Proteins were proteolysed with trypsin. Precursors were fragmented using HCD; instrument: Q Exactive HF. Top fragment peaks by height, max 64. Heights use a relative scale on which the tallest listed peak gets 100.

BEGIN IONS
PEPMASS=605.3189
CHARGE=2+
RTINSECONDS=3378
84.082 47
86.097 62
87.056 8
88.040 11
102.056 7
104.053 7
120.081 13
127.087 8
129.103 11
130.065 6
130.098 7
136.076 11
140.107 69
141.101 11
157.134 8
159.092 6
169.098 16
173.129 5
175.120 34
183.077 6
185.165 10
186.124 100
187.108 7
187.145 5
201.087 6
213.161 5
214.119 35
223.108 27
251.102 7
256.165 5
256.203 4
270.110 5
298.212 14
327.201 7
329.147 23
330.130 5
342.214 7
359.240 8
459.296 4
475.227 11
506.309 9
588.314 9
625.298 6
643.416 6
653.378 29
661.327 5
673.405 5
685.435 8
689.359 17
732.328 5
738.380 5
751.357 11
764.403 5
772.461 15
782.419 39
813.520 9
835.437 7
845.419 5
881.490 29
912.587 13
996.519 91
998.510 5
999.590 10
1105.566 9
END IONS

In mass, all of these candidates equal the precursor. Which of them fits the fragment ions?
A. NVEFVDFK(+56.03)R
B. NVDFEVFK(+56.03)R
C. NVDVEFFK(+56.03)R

Selected: C, NVDVEFFK(+56.03)R. Matched b and y ions stand at 5 for A, 7 for B and 9 for C.

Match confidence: 0.90
Peaks accounted for: 175.120 (y1), 359.240 (y2), 506.309 (y3), 653.378 (y4), 782.419 (y5), 881.490 (y6), 996.519 (y7), 214.119 (b2), 329.147 (b3), 342.214 (y2-NH3), 764.403 (y5-H2O), 87.056 (a1), 186.124 (a2), 88.040 (Imm-D), 102.056 (Imm-E), 120.081 (Imm-F)